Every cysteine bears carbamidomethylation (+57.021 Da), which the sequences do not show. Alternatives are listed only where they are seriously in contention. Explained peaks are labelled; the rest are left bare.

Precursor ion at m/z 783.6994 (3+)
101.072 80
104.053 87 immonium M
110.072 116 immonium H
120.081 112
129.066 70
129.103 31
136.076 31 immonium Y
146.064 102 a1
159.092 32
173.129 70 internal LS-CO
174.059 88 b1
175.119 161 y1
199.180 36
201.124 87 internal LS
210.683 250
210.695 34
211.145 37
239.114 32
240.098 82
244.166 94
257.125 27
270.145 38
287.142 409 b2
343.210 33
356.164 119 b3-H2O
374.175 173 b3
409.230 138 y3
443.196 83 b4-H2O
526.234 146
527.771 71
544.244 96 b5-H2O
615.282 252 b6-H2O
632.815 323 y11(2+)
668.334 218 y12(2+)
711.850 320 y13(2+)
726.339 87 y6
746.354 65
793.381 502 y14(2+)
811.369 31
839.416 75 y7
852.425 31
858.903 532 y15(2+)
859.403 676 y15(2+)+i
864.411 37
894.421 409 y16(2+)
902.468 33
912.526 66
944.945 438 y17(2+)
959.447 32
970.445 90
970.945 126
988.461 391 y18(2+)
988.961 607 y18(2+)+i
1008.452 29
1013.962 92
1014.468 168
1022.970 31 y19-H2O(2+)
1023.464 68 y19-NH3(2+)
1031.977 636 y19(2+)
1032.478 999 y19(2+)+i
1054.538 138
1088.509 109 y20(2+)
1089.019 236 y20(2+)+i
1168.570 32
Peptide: (+42.01)-MLSSTAMYSAPGRDLGMEPHR (high, 99%)
PTMs: acetylation on the N-terminus
Formula: C98H157N29O32S3
Theoretical neutral mass: 2348.0712 Da
Error: +2.2 ppm
Intensity explained: 80%
Taxon: Homo sapiens

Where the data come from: Taxon: Homo sapiens. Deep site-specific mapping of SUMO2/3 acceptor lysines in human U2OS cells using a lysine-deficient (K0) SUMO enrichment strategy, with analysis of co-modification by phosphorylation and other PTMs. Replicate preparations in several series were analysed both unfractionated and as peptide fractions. Experimental condition: strain: U2OS; material: cells; method: Q Exactive HF; fraction: F5. Cleaved with trypsin. The data were collected using HCD fragmentation.